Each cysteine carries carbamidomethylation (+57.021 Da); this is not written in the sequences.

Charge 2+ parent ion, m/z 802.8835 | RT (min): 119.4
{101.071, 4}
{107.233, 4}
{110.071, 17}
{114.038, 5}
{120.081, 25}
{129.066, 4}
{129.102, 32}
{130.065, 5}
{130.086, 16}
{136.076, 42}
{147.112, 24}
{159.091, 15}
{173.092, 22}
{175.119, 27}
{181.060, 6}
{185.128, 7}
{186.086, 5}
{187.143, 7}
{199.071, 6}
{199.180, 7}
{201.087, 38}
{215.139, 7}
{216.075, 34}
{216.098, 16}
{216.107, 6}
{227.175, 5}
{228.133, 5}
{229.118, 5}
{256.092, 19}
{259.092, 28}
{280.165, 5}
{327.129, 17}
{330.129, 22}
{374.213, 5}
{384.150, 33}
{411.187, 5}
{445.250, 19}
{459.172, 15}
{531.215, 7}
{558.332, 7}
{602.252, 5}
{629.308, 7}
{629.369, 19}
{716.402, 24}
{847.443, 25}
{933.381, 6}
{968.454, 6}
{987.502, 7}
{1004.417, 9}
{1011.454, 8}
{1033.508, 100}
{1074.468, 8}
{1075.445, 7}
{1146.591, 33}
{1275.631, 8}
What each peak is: 175.119 (y1), 374.213 (y4), 445.250 (y5), 558.332 (y6), 629.369 (y7), 716.402 (y8), 847.443 (y9), 1033.508 (y11), 1146.591 (y12), 1275.631 (y13), 201.087 (b2), 330.129 (b3), 459.172 (b4), 629.308 (y13-H2O^2), 173.092 (a2), 101.071 (int. AG-CO), 129.066 (int. AG), 185.128 (int. AI), 259.092 (int. EE)
Hits:
1. AEEELGT[Formyl]MSAIAGAAR	high, 90%
Monoisotopic mass: 1603.7512 Da; Error: +0.8 ppm; Intensity explained: 49%; Precursor neutral mass: 1603.752 Da; Stretches of unproven order: A1-E2, G6-T7, G13-A15

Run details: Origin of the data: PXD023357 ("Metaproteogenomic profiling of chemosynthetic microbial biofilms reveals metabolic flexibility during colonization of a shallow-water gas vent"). Recorded for this sample: organism: microbial mat metagenome (Epsilon- and Gammaproteobacteria); material: filamentous microbial biofilm; setting: shallow-water marine gas vent, about 3 m depth; extract: total protein, Laemmli buffer and urea, in-gel trypsin digest; method: label-free nanoLC-MS/MS, C18, Q Exactive HF, data-dependent acquisition. Digestion enzyme: trypsin.